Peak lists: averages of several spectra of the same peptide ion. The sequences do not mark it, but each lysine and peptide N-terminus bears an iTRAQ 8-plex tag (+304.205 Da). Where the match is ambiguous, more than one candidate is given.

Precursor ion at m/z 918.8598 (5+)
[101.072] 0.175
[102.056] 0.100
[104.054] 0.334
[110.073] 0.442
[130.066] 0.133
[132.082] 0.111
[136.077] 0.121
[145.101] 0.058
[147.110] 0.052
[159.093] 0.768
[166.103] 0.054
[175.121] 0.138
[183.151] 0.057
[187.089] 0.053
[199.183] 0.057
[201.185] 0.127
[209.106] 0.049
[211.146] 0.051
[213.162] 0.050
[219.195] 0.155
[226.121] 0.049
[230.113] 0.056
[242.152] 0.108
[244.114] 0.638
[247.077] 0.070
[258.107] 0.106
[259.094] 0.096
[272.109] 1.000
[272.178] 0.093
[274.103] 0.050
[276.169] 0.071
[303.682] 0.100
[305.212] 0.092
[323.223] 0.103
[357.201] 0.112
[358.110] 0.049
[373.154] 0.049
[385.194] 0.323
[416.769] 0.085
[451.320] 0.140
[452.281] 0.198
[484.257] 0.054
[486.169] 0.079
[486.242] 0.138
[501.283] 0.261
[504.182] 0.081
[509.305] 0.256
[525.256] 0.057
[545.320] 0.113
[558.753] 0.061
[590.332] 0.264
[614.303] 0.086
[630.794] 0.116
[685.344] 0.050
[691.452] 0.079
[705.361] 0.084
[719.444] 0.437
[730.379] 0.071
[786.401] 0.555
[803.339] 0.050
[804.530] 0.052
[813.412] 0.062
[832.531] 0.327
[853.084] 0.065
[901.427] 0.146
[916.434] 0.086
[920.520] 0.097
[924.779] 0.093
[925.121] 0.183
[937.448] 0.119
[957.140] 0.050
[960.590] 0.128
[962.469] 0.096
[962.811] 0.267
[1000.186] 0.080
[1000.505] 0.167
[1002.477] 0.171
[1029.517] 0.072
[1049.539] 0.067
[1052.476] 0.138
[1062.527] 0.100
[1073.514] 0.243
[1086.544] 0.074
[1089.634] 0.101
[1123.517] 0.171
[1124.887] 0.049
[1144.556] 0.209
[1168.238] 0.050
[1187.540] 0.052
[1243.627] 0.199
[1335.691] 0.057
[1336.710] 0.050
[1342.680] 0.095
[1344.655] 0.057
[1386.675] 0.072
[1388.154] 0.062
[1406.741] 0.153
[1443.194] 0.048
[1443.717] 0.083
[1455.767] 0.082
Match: FGPLIQEMDAWLLSEGTHLRPYETLGAHADTMDGVTGTR
Match confidence: secure
Monoisotopic mass: 4589.2626 Da
Bonds covered: 18 of 38
Protein match: 1,4-alpha-glucan branching enzyme GlgB (glgB, P07762)
Location: 101-139
Protein's organism: Escherichia coli
Labelled peaks: 159.093 is immonium W; 110.073 is immonium H; 719.444 is b4; 104.054 is immonium M; 832.531 is b5; 962.811 is y27(3+) isotope; 590.332 is y6; 509.305 is b2; 452.281 is b1; 925.121 is y26(3+) isotope; 101.072 is immonium Q; 1123.517 is y11; 1406.741 is b10; 175.121 is y1; 1052.476 is y10; 486.242 is DAWL internal; 960.590 is b6; 136.077 is immonium Y; 937.448 is y9; 630.794 is y12(2+); 242.152 is LGA internal; 1089.634 is b7; 102.056 is immonium E; 962.469 is y27(3+); 924.779 is y26(3+); 305.212 is intact tag; 705.361 is y7; 1443.717 is y27(2+) isotope; 504.182 is QEMD internal; 691.452 is a4; 1386.675 is y26(2+); 276.169 is y2; 1335.691 is b9; 804.530 is a5; 274.103 is SEG internal; 1336.710 is b9 isotope; 209.106 is y4-NH3(2+); 373.154 is DAW internal; 1443.194 is y27(2+)

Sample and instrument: The sample analysed here came from Escherichia coli. Fragmentation mode: HCD.